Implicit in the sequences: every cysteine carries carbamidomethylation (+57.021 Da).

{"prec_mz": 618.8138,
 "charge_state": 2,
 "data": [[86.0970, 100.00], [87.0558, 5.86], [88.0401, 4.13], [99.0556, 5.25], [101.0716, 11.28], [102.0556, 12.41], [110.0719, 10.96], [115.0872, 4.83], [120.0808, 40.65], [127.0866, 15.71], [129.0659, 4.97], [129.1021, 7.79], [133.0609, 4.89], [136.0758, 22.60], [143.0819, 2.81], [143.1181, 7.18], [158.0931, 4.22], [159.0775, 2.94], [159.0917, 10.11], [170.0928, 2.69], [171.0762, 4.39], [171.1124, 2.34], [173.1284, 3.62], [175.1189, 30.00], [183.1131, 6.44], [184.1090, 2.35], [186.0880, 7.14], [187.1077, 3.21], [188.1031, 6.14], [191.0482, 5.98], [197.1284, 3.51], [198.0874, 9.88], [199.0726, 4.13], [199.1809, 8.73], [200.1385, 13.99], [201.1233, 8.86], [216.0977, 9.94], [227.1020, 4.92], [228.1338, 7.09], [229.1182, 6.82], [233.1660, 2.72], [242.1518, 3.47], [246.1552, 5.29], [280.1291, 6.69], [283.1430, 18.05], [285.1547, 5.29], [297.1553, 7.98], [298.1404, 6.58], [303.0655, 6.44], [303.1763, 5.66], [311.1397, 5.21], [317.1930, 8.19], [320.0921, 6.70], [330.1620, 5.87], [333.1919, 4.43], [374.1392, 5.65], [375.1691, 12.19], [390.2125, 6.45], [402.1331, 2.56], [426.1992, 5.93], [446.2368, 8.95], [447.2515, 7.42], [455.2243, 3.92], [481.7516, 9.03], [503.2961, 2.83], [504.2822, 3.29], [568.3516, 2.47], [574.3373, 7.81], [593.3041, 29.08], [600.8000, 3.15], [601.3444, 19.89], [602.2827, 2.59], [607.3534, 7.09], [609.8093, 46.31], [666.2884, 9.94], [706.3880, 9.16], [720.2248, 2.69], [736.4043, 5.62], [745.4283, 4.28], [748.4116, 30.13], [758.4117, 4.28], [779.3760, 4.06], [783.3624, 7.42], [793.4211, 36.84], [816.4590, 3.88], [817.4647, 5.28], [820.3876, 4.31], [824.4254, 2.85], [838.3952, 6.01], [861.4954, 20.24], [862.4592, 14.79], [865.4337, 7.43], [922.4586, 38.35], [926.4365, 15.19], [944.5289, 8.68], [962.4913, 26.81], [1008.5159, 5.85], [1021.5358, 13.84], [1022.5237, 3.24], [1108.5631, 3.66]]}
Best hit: QSVESLFEAAR, very strong
Formula: C53H85N15O19; Matched intensity: 48%; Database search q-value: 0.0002; Order not shown by the fragments: none
Assigned peaks: L/I immonium at 86.0970, a1 at 101.0716, E immonium at 102.0556, internal AA-CO at 115.0872, F immonium at 120.0808, internal AA at 143.0819, y1-NH3 at 158.0931, internal SL-CO at 173.1284, y1 at 175.1189, internal SL-H2O at 183.1131, internal SV at 187.1077, a2 at 188.1031, b2-H2O at 198.0874, b2-NH3 at 199.0726, internal SL at 201.1233, b2 at 216.0977, internal VE at 229.1182, y2 at 246.1552, y5^2 at 297.1553, b3-NH3 at 298.1404, y3 at 317.1930, b4-H2O at 426.1992, y4 at 446.2368, y5 at 593.3041, prec-H2O^2 at 609.8093, y6 at 706.3880, y7 at 793.4211, y8 at 922.4586, y9 at 1021.5358, y10 at 1108.5631

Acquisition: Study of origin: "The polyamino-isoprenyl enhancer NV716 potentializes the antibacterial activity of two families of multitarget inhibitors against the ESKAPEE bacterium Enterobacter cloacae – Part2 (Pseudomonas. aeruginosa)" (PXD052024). Sample: Pseudomonas aeruginosa BWHPSA046. Experimental condition: strain: PAO1; material: total cell lysate; extract: streptavidin enrichment of desthiobiotin-clicked proteins. The digestion used trypsin. Recorded on Q Exactive Plus. These are deconvoluted peaks, so an ion of higher charge, the precursor included, can appear at its 1+ m/z.